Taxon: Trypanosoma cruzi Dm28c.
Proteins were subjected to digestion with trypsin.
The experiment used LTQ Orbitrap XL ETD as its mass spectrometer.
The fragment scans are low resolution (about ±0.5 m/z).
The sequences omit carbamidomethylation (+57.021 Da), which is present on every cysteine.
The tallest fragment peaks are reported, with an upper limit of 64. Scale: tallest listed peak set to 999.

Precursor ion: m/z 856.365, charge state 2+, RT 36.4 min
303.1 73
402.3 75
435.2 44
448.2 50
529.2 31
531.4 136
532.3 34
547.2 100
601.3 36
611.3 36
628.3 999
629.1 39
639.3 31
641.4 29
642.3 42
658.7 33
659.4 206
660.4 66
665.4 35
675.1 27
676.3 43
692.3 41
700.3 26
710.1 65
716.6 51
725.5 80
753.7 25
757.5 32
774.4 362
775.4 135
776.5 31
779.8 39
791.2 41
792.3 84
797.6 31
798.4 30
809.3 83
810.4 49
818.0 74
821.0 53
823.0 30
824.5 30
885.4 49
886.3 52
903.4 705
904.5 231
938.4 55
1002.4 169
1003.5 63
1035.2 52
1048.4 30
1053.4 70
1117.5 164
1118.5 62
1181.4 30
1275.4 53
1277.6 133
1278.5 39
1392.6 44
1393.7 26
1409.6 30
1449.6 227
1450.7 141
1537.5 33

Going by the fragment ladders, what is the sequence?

The neutral mass of the precursor (m/z 856.365, 2+) is 1710.715 Da.

Here is the y series, read from the C-terminus and starting from water plus a proton (19.018):
y2 303.1: +284.1 = tentatively F + H, or H + M(+15.99), or K/Q + R, order unknown
y3 402.3: +99.2 = V
y4 531.4: +129.1 = E
y5 659.4: +128.0 = K/Q
y6 774.4: +115.0 = D
y7 903.4: +129.0 = E
y8 1002.4: +99.0 = V
y9 1117.5: +115.1 = D
y10 1277.6: +160.1 = C(+57.02)
y12 1449.6: +172.0 = tentatively A + T, or D + G, order unknown
MH+ minus the last y ion: 262.1 = tentatively D + F, or D + M(+15.99), or M + M, or V + Y, order unknown

b ions in order from the N-terminus, measured from a proton (1.007):
b 435.2: +434.2 = an unresolved gap
b 710.1: +274.9 = tentatively C(+57.02) + D, or F + K/Q, or K/Q + M(+15.99), order unknown
b 809.3: +99.2 = V
b 938.4: +129.1 = E
b 1053.4: +115.0 = D
b 1181.4: +128.0 = K/Q
b 1409.6: +228.2 = tentatively D + L/I, or E + V, or M + P, or N + N, order unknown
b 1537.5: +127.9 = K/Q
MH+ less water exceeds the last b ion by 156.2, corresponding to R

Combined: (262.1 Da)(172.0 Da)CDVED(K/Q)EV(K/Q)R. These steps give only the mass of each gap.

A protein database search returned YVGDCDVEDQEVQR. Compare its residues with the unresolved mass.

The gap of 262.1 is YV, calculated 262.132.
The gap of 172.0 is GD, calculated 172.048.
Whole peptide: calculated 1710.716 Da, measured 1710.715.

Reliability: near certain
Fragment matches: 303.1 y2, 402.3 y3, 531.4 y4, 659.4 y5, 774.4 y6, 903.4 y7, 1002.4 y8, 1117.5 y9, 1277.6 y10, 639.3 y10++, 1449.6 y12, 725.5 y12++, 435.2 b4, 710.1 b6, 809.3 b7, 938.4 b8, 1053.4 b9, 1181.4 b10, 1409.6 b12, 1537.5 b13, 641.4 y5-H2O, 642.3 y5-NH3, 757.5 y6-NH3, 885.4 y7-H2O, 886.3 y7-NH3, 692.3 b6-H2O, 791.2 b7-H2O, 792.3 b7-NH3, 532.3 y4 isotope, 660.4 y5 isotope, 775.4 y6 isotope, 810.4 b7 isotope, 904.5 y7 isotope, 1003.5 y8 isotope, 1118.5 y9 isotope, 1278.5 y10 isotope, 1450.7 y12 isotope